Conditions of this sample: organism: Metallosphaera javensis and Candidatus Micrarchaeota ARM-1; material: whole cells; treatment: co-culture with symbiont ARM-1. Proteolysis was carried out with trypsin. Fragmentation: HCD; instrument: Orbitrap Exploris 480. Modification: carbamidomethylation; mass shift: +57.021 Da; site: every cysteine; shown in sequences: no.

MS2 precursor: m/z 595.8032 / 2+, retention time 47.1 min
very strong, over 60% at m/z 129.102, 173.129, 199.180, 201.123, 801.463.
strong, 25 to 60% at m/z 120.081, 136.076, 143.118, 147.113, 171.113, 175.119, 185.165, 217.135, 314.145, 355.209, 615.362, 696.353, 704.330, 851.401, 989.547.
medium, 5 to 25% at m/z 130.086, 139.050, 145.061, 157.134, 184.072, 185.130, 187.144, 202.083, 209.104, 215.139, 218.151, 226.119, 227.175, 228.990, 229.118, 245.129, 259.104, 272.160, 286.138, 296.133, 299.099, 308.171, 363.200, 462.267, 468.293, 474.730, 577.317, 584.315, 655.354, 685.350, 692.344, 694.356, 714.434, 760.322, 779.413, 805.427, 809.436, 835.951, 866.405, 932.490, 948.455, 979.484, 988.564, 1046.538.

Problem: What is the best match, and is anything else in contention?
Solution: {"GSGGMSVFLHAK": 0.99}

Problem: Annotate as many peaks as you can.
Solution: 129.102 is y1-H2O, 201.123 is y2-NH3, 801.463 is y7, 120.081 is F immonium, 147.113 is y1, 615.362 is y5, 355.209 is y3, 130.086 is y1-NH3, 468.293 is y4, 714.434 is y6, 259.104 is b4, 145.061 is b2, 202.083 is b3, 1046.538 is y10, 218.151 is y2, 184.072 is b3-H2O

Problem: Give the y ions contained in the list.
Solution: y1, y2, y3, y4, y5, y6, y7 and y10.

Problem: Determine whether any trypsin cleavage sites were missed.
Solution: None.

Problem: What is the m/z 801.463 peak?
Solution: m/z 801.463 is labelled y7, which refers to the last 7 residues (SVFLHAK), charge 1+.